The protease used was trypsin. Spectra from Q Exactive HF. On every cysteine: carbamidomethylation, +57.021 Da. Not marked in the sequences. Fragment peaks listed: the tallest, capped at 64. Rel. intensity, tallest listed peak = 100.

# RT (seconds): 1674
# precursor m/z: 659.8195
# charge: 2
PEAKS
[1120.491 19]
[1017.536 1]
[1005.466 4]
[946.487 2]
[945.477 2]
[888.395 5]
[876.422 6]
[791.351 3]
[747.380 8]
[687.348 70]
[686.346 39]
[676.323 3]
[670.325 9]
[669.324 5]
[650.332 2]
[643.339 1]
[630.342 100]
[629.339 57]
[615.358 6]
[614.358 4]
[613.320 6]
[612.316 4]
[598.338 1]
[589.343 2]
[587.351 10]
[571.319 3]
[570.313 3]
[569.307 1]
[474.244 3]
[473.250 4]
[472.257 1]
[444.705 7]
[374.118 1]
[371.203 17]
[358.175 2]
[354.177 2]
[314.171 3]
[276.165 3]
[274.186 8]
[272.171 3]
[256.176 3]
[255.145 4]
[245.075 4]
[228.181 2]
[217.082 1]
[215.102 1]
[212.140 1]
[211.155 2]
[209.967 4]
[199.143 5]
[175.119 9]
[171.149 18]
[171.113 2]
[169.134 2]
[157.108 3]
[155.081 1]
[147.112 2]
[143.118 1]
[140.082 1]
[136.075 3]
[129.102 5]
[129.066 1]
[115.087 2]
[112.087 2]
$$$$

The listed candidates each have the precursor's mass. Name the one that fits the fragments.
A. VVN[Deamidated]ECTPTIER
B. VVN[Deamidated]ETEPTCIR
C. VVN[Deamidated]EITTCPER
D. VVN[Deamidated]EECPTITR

Answer: D

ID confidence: secure
What each peak is: 1120.491: y_9, 171.149: a_2, 587.351: y_5, 175.119: y_1, 747.380: y_6, 876.422: y_7, 199.143: b_2, 1005.466: y_8, 314.171: b_3, 276.165: y_2, 157.108: y_1-H2O, 112.087: Imm-R-NH3